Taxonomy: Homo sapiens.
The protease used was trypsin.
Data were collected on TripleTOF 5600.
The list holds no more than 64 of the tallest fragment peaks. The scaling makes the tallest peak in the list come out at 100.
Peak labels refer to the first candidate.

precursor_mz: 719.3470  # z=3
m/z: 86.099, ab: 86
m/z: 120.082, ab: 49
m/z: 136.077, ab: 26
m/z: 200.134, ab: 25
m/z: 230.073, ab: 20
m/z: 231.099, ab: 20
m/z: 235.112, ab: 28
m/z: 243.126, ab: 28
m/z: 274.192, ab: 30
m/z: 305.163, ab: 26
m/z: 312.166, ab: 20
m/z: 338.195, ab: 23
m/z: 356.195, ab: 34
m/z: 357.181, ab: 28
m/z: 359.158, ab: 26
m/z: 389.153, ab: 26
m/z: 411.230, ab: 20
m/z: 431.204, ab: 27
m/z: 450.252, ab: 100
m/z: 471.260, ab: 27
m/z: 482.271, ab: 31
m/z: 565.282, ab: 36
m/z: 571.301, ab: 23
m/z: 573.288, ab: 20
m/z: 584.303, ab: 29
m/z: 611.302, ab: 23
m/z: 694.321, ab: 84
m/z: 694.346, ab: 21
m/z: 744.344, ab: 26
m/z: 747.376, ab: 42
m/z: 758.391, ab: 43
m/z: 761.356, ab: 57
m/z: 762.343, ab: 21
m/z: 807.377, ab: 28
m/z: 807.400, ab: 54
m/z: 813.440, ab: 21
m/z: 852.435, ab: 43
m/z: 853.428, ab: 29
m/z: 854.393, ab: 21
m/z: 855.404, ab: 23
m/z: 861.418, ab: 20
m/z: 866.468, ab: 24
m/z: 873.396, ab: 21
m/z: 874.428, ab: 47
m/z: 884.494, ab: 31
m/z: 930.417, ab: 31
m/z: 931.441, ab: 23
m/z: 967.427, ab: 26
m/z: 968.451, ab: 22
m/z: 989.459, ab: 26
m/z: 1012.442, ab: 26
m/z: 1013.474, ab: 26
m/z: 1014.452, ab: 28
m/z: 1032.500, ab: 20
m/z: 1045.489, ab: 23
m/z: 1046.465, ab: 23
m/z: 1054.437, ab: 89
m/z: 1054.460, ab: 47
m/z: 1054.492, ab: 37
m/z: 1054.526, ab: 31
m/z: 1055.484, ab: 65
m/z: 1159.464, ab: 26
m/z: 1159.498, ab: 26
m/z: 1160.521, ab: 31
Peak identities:
mz,ion
450.25,y4
565.28,y5 +D
694.32,y6 +E
807.40,y7 +I
967.43,y8 +C[Carbamidomethyl]
1054.46,y9 +S
356.20,b3 +NLQ
584.30,b5 +LD
747.38,b6 +Y
861.42,b7 +N
989.46,b8 +Q
305.16,y2-NH3
357.18,int QLD
86.10,L/I immonium
120.08,F immonium
136.08,Y immonium
Peptide call: NLQLDYNQISC[Carbamidomethyl]IEDGAFR (firm, 99%)
Mods: carbamidomethylation on C11
Formula: C92H142N26O32S
Monoisotopic mass: 2155.0004 Da
Precursor error: +8.7 ppm
Matched intensity: 34%
Protein: Slit homolog 2 protein (SLIT2, O94813)
Protein's organism: Homo sapiens
Order not fixed by the main ion series: N1-Q3, L4-D5, G15-R18